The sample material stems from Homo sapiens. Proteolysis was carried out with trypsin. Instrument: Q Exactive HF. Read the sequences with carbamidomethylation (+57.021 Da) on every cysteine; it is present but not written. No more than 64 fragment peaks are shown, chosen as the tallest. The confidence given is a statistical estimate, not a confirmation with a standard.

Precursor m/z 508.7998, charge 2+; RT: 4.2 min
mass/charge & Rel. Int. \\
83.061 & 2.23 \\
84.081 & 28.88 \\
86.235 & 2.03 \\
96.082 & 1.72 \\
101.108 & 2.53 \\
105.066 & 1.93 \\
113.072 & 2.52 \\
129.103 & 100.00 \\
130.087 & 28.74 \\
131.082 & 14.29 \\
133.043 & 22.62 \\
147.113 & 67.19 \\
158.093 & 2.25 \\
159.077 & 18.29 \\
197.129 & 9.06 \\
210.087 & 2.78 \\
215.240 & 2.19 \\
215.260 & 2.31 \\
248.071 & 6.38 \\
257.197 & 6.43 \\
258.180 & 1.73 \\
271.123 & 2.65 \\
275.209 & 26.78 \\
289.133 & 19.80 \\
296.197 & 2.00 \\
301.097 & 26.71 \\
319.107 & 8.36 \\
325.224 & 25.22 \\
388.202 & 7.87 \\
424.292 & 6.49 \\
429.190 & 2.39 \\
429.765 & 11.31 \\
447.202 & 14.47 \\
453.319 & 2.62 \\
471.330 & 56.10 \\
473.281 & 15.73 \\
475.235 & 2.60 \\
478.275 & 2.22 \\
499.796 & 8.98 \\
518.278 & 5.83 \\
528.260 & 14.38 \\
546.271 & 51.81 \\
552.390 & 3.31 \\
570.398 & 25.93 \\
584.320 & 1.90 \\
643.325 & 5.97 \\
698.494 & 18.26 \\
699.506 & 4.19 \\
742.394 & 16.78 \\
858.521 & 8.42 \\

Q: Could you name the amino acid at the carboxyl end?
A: Lysine (K).

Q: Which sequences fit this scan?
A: {"ASCKVPVKK": 0.99}

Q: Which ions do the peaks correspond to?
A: 84.08 imm(K-NH3), 101.11 imm(K), 129.10 y1-H2O, 130.09 y1-NH3, 131.08 a2, 133.04 imm(C(cam)), 147.11 y1, 159.08 b2, 197.13 int VP, 248.07 int SC, 257.20 y2-H2O, 258.18 y2-NH3, 275.21 y2, 289.13 int CK, 296.20 int VPV, 301.10 b3-H2O, 319.11 b3, 325.22 int KVP, 388.20 int CKV, 424.29 int KVPV, 429.19 b4-H2O, 429.77 y7 2+, 447.20 b4, 453.32 y4-H2O, 471.33 y4, 473.28 y8 2+, 475.24 int SCKV, 499.80 precursor-H2O 2+, 518.28 a5, 528.26 b5-H2O, 546.27 b5, 570.40 y5, 643.33 b6, 698.49 y6, 742.39 b7, 858.52 y7

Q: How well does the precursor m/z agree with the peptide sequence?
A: The computed m/z is 508.7997; the error is therefore +0.2 ppm.

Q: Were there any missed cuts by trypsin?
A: The count is 2, after K4 and K8.

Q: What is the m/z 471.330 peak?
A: The ion observed at m/z 471.330 is y4. It represents the last 4 residues (PVKK), charge 1+.

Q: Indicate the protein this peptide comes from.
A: Beta-2-glycoprotein 1 (APOH, P02749), residues 262 to 270.